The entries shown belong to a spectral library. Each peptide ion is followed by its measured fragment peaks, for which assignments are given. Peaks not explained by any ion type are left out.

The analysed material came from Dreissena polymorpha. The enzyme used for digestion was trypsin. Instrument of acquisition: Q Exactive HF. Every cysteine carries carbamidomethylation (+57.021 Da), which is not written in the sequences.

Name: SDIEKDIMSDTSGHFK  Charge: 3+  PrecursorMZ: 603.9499
(129.102,1.000) <y1-H2O> | (130.086,0.257) <y1-NH3> | (147.113,0.367) <y1> | (175.071,0.322) <a2>
(203.066,0.349) <b2> | (282.119,0.166) <int SGH> | (294.180,0.233) <y2> | (316.152,0.134) <b3>
(431.240,0.164) <y3> | (488.260,0.292) <y4> | (575.293,0.453) <y5> | (676.340,0.602) <y6>
(688.314,0.750) <b6> | (791.364,0.412) <y7> | (801.398,0.592) <b7> | (860.387,0.270) <y8-H2O>
(878.399,0.851) <y8> | (1009.444,0.276) <y9> | (1237.550,0.167) <y11>
Probability correct: 0.99

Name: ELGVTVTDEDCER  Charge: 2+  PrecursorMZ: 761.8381
(173.128,0.110) <int VT-CO> | (175.119,0.315) <y1> | (201.123,0.096) <int VT> | (215.139,0.670) <a2>
(225.124,0.390) <b2-H2O> | (240.133,0.234) <int GVT-H2O> | (243.134,0.104) <b2> | (258.146,0.107) <int GVT>
(282.144,0.068) <b3-H2O> | (300.155,0.277) <b3> | (304.160,0.060) <y2> | (381.215,0.084) <b4-H2O>
(464.188,0.185) <y3> | (482.259,0.189) <b5-H2O> | (579.219,0.060) <y4> | (708.261,0.369) <y5>
(823.286,0.259) <y6> | (924.335,1.000) <y7> | (1023.400,0.478) <y8> | (1124.453,0.975) <y9>
(1280.544,0.293) <y11>
Probability correct: 0.99

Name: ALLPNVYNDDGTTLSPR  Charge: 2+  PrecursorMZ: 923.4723
(136.076,0.406) <immonium Y> | (157.133,0.351) <a2> | (175.119,0.330) <y1> | (185.129,0.459) <b2>
(212.103,1.000) <int PN> | (272.170,0.219) <y2> | (311.171,0.673) <int PNV> | (359.203,0.272) <y3>
(474.236,0.062) <int PNVY> | (573.331,0.069) <y5> | (731.407,0.529) <y7> | (766.355,0.109) <y14-NH3 2+>
(774.868,0.280) <y14 2+> | (846.429,0.365) <y8> | (961.454,0.285) <y9> | (1075.500,0.705) <y10>
(1238.557,0.952) <y11> | (1337.638,0.340) <y12> | (1451.696,0.078) <y13> | (1452.689,0.100) <y13 isotope>
(1531.693,0.104) <y14-NH3> | (1548.730,0.677) <y14>
Probability correct: 0.99

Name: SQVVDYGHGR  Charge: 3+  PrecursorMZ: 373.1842
(84.045,0.364) <immonium Q-NH3> | (88.039,0.054) <immonium D> | (101.072,0.081) <immonium Q> | (110.072,0.714) <immonium H>
(136.076,0.392) <immonium Y> | (158.092,0.193) <y1-NH3> | (175.119,1.000) <y1> | (216.098,0.205) <b2>
(352.659,0.064) <y6 2+> | (369.198,0.072) <y3> | (426.220,0.362) <y4> | (589.284,0.341) <y5>
(704.313,0.359) <y6>
Probability correct: 0.99

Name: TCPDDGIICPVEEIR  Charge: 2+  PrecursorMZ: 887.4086
(133.043,0.174) <immonium C(cam)> | (175.119,0.753) <y1> | (234.090,0.177) <a2> | (262.086,0.776) <b2>
(288.202,0.122) <y2> | (328.113,0.275) <int PDD> | (385.135,0.166) <int PDDG> | (498.218,0.173) <int PDDGI>
(742.407,0.461) <y6> | (902.443,0.842) <y7> | (1015.525,1.000) <y8> | (1128.605,0.119) <y9>
(1185.628,0.469) <y10> | (1300.644,0.141) <y11> | (1415.690,0.119) <y12> | (1512.739,0.865) <y13>
Probability correct: 0.99